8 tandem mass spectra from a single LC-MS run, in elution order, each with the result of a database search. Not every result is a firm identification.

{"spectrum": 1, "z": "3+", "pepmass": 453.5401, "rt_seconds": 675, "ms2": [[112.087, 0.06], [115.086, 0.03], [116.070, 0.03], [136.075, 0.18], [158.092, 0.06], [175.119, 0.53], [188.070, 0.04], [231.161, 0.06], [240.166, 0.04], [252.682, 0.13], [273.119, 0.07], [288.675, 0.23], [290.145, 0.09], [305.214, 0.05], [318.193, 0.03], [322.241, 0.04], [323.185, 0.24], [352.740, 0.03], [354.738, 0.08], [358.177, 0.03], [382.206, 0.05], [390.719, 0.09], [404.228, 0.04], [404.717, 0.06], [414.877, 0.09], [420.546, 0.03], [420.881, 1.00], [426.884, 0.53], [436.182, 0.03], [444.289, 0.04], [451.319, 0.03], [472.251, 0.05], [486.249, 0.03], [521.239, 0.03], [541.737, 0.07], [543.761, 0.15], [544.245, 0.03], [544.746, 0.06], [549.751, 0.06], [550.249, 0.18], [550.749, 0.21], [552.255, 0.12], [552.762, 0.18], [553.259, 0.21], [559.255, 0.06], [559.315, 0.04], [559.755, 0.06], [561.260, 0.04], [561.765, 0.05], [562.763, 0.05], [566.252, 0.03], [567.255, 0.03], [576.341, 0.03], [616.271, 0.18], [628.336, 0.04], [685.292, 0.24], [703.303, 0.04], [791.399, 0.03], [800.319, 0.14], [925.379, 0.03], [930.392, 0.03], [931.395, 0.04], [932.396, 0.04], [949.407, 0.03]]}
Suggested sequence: [+304.2071]-RDS[+79.9663]YYDR 99%
Explained peaks:
175.119,y1
290.145,y2
616.271,y4
231.161,b1(2+)
576.341,b2
288.675,b2(2+)
158.092,y1-NH3
273.119,y2-NH3
436.182,y3-NH3
685.292,y5-H3PO4
800.319,y6-H3PO4
559.315,b2-NH3
323.185,b3-H3PO4(2+)
404.717,b4-H3PO4(2+)
486.249,b5-H3PO4(2+)
543.761,b6-H3PO4(2+)
420.881,precursor-H3PO4(3+)
112.087,imm R-NH3
136.075,imm Y
305.214,whole tag

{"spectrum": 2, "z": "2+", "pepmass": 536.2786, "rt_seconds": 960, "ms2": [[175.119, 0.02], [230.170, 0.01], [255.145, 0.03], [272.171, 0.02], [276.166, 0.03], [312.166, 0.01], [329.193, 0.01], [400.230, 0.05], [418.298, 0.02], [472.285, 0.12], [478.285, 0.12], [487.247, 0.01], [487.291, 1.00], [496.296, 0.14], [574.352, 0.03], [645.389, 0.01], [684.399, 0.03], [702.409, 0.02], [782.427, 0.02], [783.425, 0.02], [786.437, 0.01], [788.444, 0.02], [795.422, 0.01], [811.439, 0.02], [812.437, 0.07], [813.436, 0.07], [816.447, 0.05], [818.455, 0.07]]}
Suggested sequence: [+304.2071]-LSS[+79.9663]AGPR 60%; alternatively [+304.2071]-LS[+79.9663]SAGPR 35%
The peaks do not settle the modification site.
Explained peaks (first sequence):
175.119,y1
272.171,y2
329.193,y3
400.230,y4
418.298,b1
255.145,y2-NH3
312.166,y3-NH3
574.352,b3-H3PO4
645.389,b4-H3PO4
702.409,b5-H3PO4
487.291,precursor-H3PO4(2+)

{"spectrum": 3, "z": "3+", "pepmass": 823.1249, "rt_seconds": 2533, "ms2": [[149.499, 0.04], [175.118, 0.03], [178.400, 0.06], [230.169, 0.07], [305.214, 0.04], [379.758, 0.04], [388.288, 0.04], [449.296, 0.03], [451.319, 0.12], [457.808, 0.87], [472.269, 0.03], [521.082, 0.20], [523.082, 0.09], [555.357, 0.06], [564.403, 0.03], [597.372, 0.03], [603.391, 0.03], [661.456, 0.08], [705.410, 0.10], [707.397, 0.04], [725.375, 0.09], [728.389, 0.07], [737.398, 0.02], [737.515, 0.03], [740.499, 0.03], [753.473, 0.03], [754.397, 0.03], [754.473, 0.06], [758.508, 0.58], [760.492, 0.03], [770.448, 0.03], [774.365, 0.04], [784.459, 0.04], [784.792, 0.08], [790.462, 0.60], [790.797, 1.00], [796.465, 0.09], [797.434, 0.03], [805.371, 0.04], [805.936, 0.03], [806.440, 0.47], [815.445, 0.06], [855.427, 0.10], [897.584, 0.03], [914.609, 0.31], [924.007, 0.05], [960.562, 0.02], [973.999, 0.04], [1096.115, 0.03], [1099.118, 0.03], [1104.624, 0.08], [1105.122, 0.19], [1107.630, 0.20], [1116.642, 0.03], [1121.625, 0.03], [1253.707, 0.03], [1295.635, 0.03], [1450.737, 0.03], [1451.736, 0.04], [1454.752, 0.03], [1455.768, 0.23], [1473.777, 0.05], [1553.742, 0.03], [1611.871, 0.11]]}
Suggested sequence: [+304.2071]-RK[+304.2071]FS[+79.9663]AGGDSDPPLK[+304.2071] 90%
Explained peaks:
451.319,y1
564.403,y2
661.456,y3
758.508,y4
379.758,y4(2+)
960.562,y6
754.397,b8(2+)
855.427,b10(2+)
740.499,y4-H2O
472.269,y6-NH3(2+)
555.357,b4-H3PO4(2+)
705.410,b8-H3PO4(2+)
1611.871,b10-H3PO4
806.440,b10-H3PO4(2+)
790.462,precursor-H3PO4(3+)
305.214,whole tag
790.797,precursor-H3PO4(3+) iso1

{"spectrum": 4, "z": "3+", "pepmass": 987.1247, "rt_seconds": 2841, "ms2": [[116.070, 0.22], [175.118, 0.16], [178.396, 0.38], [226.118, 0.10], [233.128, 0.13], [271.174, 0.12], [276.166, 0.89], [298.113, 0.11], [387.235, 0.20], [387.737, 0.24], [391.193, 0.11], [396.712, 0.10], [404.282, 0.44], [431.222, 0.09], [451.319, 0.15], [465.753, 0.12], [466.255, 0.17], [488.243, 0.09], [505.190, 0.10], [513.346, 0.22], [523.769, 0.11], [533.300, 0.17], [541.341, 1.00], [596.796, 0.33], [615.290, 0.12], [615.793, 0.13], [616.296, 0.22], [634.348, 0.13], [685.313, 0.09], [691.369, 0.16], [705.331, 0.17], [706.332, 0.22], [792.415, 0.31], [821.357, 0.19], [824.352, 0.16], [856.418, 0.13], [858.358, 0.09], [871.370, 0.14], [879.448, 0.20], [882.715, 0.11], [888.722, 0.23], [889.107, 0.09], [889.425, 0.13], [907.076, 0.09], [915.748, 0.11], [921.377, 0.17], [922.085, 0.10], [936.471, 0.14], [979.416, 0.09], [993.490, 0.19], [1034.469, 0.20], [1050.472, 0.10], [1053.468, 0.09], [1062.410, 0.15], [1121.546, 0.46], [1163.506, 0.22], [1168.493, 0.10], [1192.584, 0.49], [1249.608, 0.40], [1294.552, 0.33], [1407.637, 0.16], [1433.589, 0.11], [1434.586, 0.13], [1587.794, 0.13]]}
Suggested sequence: [+304.2071]-GGNTGTSGGQAGPAGLST[+79.9663]PSTSTSNNSLP 30%; alternatively [+304.2071]-GGNTGTSGGQAGPAGLSTPS[+79.9663]TSTSNNSLP 15%; alternatively [+304.2071]-GGNTGTSGGQAGPAGLSTPSTS[+79.9663]TSNNSLP 10%; alternatively [+304.2071]-GGNTGTSGGQAGPAGLSTPSTSTS[+79.9663]NNSLP 10%
The peaks do not settle the modification site.
Explained peaks (first sequence):
116.070,y1
533.300,b3
634.348,b4
691.369,b5
792.415,b6
879.448,b7
936.471,b8
993.490,b9
1121.546,b10
1192.584,b11
1249.608,b12
1587.794,b16
226.118,internal-AGP

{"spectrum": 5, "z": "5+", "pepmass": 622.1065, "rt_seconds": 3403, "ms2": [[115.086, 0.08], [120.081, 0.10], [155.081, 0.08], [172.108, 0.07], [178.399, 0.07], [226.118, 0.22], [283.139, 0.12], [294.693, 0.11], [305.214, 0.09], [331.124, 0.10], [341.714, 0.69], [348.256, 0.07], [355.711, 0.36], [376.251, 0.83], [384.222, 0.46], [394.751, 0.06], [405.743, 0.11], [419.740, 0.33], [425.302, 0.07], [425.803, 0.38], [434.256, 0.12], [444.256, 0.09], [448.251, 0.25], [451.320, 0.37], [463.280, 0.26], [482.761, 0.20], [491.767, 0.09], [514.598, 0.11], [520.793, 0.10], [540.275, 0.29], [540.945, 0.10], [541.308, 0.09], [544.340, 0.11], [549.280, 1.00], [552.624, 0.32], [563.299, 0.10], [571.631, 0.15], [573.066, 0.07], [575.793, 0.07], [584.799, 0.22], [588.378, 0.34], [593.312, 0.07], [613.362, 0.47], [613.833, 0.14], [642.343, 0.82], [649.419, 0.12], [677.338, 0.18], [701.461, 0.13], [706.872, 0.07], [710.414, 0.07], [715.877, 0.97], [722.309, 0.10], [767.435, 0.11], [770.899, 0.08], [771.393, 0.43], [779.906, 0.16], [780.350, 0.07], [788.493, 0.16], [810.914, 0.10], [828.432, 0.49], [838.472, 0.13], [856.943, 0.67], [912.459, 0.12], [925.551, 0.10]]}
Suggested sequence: [+304.2071]-APAS[+79.9663]PGAGSDAQGPQFGWDHSLHK[+304.2071] 99%
Explained peaks:
451.320,y1
588.378,y2
294.693,y2(2+)
701.461,y3
788.493,y4
394.751,y4(2+)
925.551,y5
463.280,y5(2+)
520.793,y6(2+)
613.833,y7(2+)
642.343,y8(2+)
715.877,y9(2+)
779.906,y10(2+)
828.432,y11(2+)
552.624,y11(3+)
856.943,y12(2+)
571.631,y12(3+)
376.251,b1
544.340,b3
706.872,y9-H2O(2+)
770.899,y10-H2O(2+)
771.393,y10-NH3(2+)
912.459,y13-NH3(2+)
613.362,b4-H3PO4
710.414,b5-H3PO4
767.435,b6-H3PO4
838.472,b7-H3PO4
348.256,a1
155.081,internal-PG
226.118,internal-PQ
283.139,internal-QGP
331.124,internal-AGSD
120.081,imm F
305.214,whole tag

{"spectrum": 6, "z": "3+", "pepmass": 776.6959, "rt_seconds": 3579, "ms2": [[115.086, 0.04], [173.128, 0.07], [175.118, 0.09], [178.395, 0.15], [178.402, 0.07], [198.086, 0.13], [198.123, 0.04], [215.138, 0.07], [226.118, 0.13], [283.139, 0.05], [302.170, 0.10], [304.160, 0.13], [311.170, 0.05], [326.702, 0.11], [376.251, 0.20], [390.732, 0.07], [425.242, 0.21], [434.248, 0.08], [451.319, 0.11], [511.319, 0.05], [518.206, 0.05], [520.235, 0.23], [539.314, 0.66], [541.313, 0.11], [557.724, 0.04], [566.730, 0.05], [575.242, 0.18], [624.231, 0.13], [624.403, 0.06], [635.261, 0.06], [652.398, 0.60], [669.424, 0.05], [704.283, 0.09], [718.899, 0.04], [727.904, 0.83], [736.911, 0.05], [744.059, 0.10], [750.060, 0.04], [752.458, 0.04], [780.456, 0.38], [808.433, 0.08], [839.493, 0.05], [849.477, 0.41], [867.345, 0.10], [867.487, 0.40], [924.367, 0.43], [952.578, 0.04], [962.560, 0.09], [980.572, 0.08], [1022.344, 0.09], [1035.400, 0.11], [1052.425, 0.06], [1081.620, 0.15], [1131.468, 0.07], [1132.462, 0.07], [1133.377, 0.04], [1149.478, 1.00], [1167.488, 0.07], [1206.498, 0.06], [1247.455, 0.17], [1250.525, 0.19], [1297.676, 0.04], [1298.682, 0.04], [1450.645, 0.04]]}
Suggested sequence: [+304.2071]-AYLQSITPQGYS[+79.9663]DSEER 99%
Explained peaks:
175.118,y1
304.160,y2
520.235,y4
635.261,y5
1022.344,y8
1247.455,y10
624.231,y10(2+)
376.251,b1
539.314,b2
652.398,b3
780.456,b4
867.487,b5
980.572,b6
1081.620,b7
704.283,y6-H3PO4
867.345,y7-H3PO4
924.367,y8-H3PO4
1052.425,y9-H3PO4
1133.377,y9-NH3
1149.478,y10-H3PO4
575.242,y10-H3PO4(2+)
1250.525,y11-H3PO4
1450.645,y13-H3PO4
849.477,b5-H2O
962.560,b6-H2O
511.319,a2
624.403,a3
752.458,a4
839.493,a5
952.578,a6
198.123,internal-PQ-CO
215.138,internal-IT
226.118,internal-PQ
283.139,internal-PQG
302.170,internal-SIT

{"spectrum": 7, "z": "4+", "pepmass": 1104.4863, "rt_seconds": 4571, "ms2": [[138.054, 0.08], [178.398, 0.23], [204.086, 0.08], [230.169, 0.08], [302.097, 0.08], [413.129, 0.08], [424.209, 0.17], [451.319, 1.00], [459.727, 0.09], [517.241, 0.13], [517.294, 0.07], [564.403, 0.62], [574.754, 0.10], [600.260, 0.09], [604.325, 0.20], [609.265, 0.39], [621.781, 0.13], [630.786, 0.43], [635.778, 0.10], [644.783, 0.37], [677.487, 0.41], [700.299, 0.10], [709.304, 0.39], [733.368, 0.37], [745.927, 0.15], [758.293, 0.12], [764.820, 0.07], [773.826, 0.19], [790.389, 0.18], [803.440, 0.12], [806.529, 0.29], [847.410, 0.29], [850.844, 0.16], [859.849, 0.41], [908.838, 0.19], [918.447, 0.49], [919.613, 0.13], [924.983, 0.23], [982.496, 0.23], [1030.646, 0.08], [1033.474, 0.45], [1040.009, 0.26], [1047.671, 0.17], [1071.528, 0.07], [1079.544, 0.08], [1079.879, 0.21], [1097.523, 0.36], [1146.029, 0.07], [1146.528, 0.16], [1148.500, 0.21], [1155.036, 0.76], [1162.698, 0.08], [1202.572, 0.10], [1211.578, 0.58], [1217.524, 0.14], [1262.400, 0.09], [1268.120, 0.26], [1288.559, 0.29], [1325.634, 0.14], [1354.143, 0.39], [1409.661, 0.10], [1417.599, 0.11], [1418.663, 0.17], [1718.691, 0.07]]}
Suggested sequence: [+304.2071]-M[+15.9949]ES[+79.9663]EGGADDSAEEGDLLDDDDNEDRGDDQLELIK[+304.2071] 90%; alternatively [+304.2071]-M[+15.9949]ESEGGADDS[+79.9663]AEEGDLLDDDDNEDRGDDQLELIK[+304.2071] 10%
The peaks do not settle the modification site.
Explained peaks (first sequence):
451.319,y1
564.403,y2
677.487,y3
806.529,y4
919.613,y5
1047.671,y6
1162.698,y7
745.927,y10(2+)
803.440,y11(2+)
924.983,y13(2+)
982.496,y14(2+)
1040.009,y15(2+)
1097.523,y16(2+)
1155.036,y17(2+)
1211.578,y18(2+)
1268.120,y19(2+)
1325.634,y20(2+)
1354.143,y21(2+)
1418.663,y22(2+)
1030.646,y6-NH3
1146.029,y17-H2O(2+)
1146.528,y17-NH3(2+)
1202.572,y18-H2O(2+)
1409.661,y22-H2O(2+)
517.294,b2-CH4SO
302.097,internal-ADD

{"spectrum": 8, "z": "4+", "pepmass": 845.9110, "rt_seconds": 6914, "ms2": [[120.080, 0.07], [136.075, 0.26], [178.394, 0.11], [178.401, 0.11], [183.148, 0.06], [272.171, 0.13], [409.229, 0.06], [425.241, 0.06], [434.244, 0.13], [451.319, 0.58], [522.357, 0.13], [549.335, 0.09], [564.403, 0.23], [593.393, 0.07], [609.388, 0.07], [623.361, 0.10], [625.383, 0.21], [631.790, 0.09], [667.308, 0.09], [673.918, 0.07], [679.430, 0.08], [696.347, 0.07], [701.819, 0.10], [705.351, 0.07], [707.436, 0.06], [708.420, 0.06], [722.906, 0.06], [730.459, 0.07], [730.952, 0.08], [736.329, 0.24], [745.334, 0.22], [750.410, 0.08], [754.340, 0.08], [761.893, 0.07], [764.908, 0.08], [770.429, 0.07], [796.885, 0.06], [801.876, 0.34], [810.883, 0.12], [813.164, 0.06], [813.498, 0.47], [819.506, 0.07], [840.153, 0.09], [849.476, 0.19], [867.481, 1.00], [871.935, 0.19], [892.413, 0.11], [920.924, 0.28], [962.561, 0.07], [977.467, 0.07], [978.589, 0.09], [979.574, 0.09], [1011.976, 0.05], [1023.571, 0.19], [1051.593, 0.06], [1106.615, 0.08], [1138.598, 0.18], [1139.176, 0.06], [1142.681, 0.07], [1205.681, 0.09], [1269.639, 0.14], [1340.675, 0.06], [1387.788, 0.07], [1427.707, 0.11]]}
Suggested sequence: [+304.2071]-RNDS[+79.9663]IYEASSLYGISAMDGVPFTLHPR 98%
Explained peaks:
272.171,y2
409.229,y3
623.361,y5
770.429,y6
867.481,y7
434.244,y7(2+)
1023.571,y9
1138.598,y10
1269.639,y11
1340.675,y12
1427.707,y13
631.790,b7(2+)
667.308,b8(2+)
754.340,b10(2+)
810.883,b11(2+)
892.413,b12(2+)
920.924,b13(2+)
977.467,b14(2+)
849.476,y7-H2O
425.241,y7-H2O(2+)
701.819,b9-H2O(2+)
705.351,b10-H3PO4(2+)
745.334,b10-H2O(2+)
761.893,b11-H3PO4(2+)
801.876,b11-H2O(2+)
871.935,b13-H3PO4(2+)
1011.976,b15-H2O(2+)
120.080,imm F
136.075,imm Y

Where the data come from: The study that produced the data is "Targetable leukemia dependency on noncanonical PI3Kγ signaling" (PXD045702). Source species: Homo sapiens. The study examines the dependency of acute leukemia cells on noncanonical PI3Kγ signaling, including PAK1 as a substrate, and the effects of the PI3Kγ inhibitor eganelisib. These runs are two injections of one TMTpro-18plex multiplexed phosphopeptide-enriched sample, so the conditions are mixed within each run. Experimental condition: extract: phosphopeptide enrichment (Fe-NTA). Protein cleavage by trypsin. The instrument was Orbitrap Fusion Lumos, and the fragmentation method was HCD.